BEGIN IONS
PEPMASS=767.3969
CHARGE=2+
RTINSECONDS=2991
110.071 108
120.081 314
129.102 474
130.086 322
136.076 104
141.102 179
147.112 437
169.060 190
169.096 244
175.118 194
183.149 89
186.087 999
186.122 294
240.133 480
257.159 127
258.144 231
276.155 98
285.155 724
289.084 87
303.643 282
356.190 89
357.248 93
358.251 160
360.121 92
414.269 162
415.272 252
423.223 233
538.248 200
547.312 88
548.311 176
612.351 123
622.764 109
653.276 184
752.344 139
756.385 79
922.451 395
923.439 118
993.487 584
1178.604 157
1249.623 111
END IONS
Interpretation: ANVAK(+57.02)AGLVDDFEK
Conf.: 90%
Other contenders: none close
Modifications: carbamidomethylation on K5
Elemental formula: C67H108N18O23
Mass error: -2.8 ppm
Matched intensity: 63%
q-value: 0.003
Neutral mass: 1532.779 Da
Assigned peaks:
147.112  y1 +K
276.155  y2 +E
423.223  y3 +F
538.248  y4 +D
653.276  y5 +D
752.344  y6 +V
922.451  y8 +GL
993.487  y9 +A
1178.604  y10 +K(+57.02)
186.087  b2 +AN
285.155  b3 +V
356.190  b4 +A
612.351  b6 +K(+57.02)A
129.102  y1-18
130.086  y1-17
258.144  y2-18
169.060  b2-17
257.159  a3
120.081  imm(F)

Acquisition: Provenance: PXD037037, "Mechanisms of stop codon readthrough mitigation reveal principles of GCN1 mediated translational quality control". Species in the dataset: Caenorhabditis elegans and Homo sapiens. Protein digestion was performed with trypsin. Mass spectrometer Q Exactive HF, fragmentation HCD.